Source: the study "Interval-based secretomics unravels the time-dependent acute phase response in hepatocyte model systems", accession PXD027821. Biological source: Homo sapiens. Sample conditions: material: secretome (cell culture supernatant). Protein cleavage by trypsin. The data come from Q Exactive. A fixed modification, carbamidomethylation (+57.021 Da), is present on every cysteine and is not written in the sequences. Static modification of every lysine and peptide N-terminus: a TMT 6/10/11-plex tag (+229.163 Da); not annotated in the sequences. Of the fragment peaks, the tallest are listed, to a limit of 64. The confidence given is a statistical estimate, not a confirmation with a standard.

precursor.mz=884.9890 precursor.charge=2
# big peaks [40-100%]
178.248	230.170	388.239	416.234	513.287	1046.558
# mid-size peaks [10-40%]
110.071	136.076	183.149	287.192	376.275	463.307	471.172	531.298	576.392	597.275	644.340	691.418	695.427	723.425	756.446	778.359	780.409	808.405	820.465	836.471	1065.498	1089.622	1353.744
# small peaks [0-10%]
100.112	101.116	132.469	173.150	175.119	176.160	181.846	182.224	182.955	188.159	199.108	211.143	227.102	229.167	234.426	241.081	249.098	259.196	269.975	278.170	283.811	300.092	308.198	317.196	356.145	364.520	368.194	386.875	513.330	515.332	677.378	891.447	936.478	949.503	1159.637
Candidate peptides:
* GEPPLPEEDLSK: almost certain, 99%
Monoisotopic mass: 1767.9660 Da
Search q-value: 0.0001
Organism: Homo sapiens
Neutral mass: 1767.963 Da
Assigned peaks: 376.275 = y1 +K; 463.307 = y2 +S; 576.392 = y3 +L; 691.418 = y4 +D; 1046.558 = y7 +PEE; 1159.637 = y8 +L; 1353.744 = y10 +PP; 677.378 = y10^2+; 287.192 = b1 +G; 416.234 = b2 +E; 513.287 = b3 +P; 723.425 = b5 +PL; 259.196 = a1; 388.239 = a2; 695.427 = a5; 183.149 = int PL-CO; 199.108 = int EP-CO; 211.143 = int PL; 227.102 = int EP; 308.198 = int PPL; 356.145 = int PEE; 471.172 = int PEED; 230.170 = whole tag